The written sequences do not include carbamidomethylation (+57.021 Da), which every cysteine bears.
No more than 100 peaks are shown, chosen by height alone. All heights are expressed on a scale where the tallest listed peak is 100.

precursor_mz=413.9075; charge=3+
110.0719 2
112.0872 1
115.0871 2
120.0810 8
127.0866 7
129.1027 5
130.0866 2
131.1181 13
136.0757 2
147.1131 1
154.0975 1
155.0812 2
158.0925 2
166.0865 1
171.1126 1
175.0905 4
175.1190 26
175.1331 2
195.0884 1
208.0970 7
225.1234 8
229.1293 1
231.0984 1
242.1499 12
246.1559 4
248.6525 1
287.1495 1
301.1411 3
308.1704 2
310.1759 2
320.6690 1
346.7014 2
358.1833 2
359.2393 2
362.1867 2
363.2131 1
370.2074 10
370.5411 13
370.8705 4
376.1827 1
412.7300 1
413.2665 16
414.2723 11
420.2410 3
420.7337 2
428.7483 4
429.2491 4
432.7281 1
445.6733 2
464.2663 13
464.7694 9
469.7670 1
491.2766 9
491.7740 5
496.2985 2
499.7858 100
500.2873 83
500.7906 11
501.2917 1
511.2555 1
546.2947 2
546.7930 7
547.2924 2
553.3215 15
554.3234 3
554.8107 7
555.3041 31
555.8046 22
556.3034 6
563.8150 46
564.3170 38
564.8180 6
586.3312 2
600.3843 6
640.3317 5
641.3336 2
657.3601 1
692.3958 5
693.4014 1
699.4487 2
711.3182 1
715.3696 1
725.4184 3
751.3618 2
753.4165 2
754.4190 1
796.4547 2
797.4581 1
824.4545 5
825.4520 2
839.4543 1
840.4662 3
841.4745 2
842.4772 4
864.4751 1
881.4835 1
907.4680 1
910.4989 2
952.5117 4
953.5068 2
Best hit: IQAAFRGHIAR
Reliability: very high
Formula: C55H90N20O13
Calculated mass: 1238.6996 Da
Precursor mass error: +0.8 ppm
Cleavages seen: 9 of 10
Measured neutral mass: 1238.701 Da
Peak labels: 110.07: H immonium, 112.09: R-NH3 immonium, 120.08: F immonium, 158.09: y1-NH3, 175.12: y1, 195.09: internal GH, 225.12: b2-NH3, 229.13: y2-NH3, 242.15: b2, 246.16: y2, 248.65: y4++, 308.17: internal GHI, 346.70: y6-NH3++, 359.24: y3, 428.75: y7++, 429.25: y7++ isotope, 432.73: b8-NH3++, 464.27: y8++, 464.77: y8++ isotope, 491.28: y9-NH3++, 491.77: y9-NH3++ isotope, 496.30: y4, 499.79: y9++, 500.29: y9++ isotope, 500.79: y9++ 2nd isotope, 501.29: y9++ 3rd isotope, 553.32: y5, 554.32: y5 isotope, 555.30: y10-NH3++, 555.80: y10-NH3++ isotope, 556.30: y10-NH3++ 2nd isotope, 563.82: y10++, 564.32: y10++ isotope, 564.82: y10++ 2nd isotope, 692.40: y6-NH3, 693.40: y6-NH3 isotope, 910.50: y8-NH3

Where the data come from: Sampled organism(s): Homo sapiens. Proteins were cut into peptides with trypsin. Frag. method: HCD.